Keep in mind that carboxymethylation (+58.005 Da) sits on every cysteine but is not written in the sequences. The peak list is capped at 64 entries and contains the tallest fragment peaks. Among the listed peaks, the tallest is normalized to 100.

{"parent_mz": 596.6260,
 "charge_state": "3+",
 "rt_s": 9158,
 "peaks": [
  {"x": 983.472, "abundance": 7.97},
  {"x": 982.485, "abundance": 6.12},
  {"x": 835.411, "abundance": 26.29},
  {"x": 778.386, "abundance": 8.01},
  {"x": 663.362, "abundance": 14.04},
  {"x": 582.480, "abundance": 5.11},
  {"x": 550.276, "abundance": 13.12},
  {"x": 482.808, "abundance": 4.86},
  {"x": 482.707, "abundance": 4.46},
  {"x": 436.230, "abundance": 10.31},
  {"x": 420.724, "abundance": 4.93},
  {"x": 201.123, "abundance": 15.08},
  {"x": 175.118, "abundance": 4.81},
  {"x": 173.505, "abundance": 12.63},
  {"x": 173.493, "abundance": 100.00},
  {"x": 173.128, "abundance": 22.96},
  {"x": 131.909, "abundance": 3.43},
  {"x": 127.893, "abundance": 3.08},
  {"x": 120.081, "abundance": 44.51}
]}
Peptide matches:
  TVSIEEFFGDLNNFR (prob. 0.99)
Modified residues: none | Calculated mass: 1786.8526 Da | Precursor mass error: +2.0 ppm | Explained intensity: 53% | Cleavages seen: 8 of 14 | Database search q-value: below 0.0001 | Protein match: Protein diaphanous homolog 2 (DIAPH2, O60879) | Location: 985-999 | Taxon: Homo sapiens | Neutral mass: 1786.856 Da | Stretches of unproven order: T1-V2, S3-F7, N13-F14
Marked peaks: 120.081 F immonium | 835.411 y7 | 173.128 a2 | 201.123 b2 | 663.362 y5 | 550.276 y4 | 436.230 y3 | 778.386 y6 | 982.485 y8 | 175.118 y1

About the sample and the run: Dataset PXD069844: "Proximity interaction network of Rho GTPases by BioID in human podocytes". Sample: Homo sapiens. The sample: material: immortalized podocytes, streptavidin pulldown. The proteins underwent trypsin digestion. The instrument in this experiment was Orbitrap Fusion.